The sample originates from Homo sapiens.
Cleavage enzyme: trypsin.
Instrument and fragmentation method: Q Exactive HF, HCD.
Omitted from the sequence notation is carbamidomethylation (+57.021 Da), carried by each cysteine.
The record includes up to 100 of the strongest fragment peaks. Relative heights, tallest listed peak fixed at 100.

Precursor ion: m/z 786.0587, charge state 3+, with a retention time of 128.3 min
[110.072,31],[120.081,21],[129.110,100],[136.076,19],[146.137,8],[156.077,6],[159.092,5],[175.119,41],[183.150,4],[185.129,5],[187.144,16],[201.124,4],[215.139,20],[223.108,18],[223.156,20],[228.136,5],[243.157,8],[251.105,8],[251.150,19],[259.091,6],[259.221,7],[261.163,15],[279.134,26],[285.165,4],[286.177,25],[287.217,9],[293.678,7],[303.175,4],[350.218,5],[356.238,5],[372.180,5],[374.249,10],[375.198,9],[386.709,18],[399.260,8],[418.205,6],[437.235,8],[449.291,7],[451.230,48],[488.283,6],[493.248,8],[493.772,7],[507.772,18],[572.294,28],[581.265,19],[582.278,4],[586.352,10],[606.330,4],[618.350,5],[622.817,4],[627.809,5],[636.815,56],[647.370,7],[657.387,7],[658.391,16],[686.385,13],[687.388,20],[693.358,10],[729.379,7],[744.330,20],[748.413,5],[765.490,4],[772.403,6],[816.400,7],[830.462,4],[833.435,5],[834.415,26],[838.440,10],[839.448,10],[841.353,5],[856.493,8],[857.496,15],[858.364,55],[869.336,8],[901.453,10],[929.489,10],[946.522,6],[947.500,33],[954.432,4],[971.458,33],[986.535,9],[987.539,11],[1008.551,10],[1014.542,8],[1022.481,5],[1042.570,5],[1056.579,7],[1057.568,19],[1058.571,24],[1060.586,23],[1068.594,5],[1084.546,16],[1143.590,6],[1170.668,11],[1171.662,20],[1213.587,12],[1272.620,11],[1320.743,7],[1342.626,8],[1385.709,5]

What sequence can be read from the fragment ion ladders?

Neutral precursor mass: 2355.154 Da, from m/z 786.0587 at charge 3+.

y-ion series, C-terminus onward, starting at 19.018 (water plus a proton):
y1 175.119: +156.101 = R
y3 418.205: +243.086 = a gap that could be D + Q, or E + N, or G + W
y4 581.265: +163.060 = Y
y5 744.330: +163.065 = Y
y7 971.458: +227.128 = a gap that could be A + R, or L/I + N, or Q + V
y8 1084.546: +113.088 = L/I
y9 1213.587: +129.041 = E
y10 1342.626: +129.039 = E
Final y -> MH+: 1013.54 = a gap of unknown composition

Starting from a proton (1.007), the b series reads from the N-terminus:
b2 251.150: +250.143 = a gap that could be H + L/I
b3 350.218: +99.068 = V
b4 449.291: +99.073 = V
b5 586.352: +137.061 = H
b6 657.387: +71.035 = A
b7 772.403: +115.016 = D
b8 901.453: +129.050 = E
b9 1014.542: +113.089 = L/I
b10 1143.590: +129.048 = E
b11 1272.620: +129.030 = E
b12 1385.709: +113.089 = L/I

Sequence with mass gaps: (250.143 Da)VVHADELEEL(227.128 Da)YY(243.086 Da)R. Mass does not tell L from I, so L stands for either.

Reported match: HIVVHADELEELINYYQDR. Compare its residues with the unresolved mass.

250.143: HI, 250.143 by calculation
227.128: IN, 227.127 by calculation
243.086: QD, 243.086 by calculation
Calculated mass 2355.150 Da; observed 2355.154 Da.

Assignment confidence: very strong
Interpreted peaks: 636.82 is b11++; 451.23 is b8++; 175.12 is y1+; 971.46 is y7+; 110.07 is imm H; 572.29 is b10++; 223.16 is a2+; 744.33 is y5+; 136.08 is imm Y; 581.27 is y4+; 251.15 is b2+; 507.77 is b9++; 386.71 is b7++; 1084.55 is y8+; 1213.59 is y9+; 1272.62 is b11+; 901.45 is b8+; 586.35 is b5+; 693.36 is b12++; 1014.54 is b9+; 1342.63 is y10+; 449.29 is b4+; 293.68 is b5++; 657.39 is b6+; 418.21 is y3+; 1143.59 is b10+; 259.09 is internal-EE; 772.40 is b7+; 1385.71 is b12+; 350.22 is b3+; 841.35 is y6-NH3+; 228.14 is internal-IN; 627.81 is b11-H2O++; 954.43 is y15++